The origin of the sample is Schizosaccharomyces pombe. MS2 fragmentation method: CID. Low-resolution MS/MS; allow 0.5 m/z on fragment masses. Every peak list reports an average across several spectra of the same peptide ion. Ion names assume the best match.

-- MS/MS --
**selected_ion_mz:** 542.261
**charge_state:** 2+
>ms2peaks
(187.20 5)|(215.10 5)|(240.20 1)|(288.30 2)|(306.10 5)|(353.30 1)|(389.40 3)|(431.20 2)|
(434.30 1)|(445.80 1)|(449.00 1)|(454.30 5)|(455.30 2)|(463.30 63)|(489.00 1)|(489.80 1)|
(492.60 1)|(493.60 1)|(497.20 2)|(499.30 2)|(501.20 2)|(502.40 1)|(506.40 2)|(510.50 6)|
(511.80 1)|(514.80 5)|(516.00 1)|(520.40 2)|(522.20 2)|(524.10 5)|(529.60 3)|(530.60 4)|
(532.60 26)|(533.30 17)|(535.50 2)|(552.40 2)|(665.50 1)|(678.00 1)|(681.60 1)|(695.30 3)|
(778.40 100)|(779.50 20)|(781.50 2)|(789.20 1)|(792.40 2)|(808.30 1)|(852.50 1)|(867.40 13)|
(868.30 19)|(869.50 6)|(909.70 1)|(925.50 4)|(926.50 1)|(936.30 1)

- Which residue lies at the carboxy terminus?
  It is arginine (R).

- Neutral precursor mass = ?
  With 1.00728 as the proton mass, (m/z − 1.00728) × 2 = 1082.507 Da.

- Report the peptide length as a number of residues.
  It has 9 residues.

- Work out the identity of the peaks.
  b3 (306.10), y3 (389.40), y7-H2O 2+ (454.30), y7 2+ (463.30), parent-H2O 2+ (533.30), y4 (552.40), b6 (695.30), y6 (778.40), y6 13C (779.50), y7 (925.50), y7 13C (926.50)

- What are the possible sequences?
  - SAM(+15.99)PEYTLR: confident

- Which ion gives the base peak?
  m/z 778.40 represents y6, namely the last 6 residues (PEYTLR), charge 1+.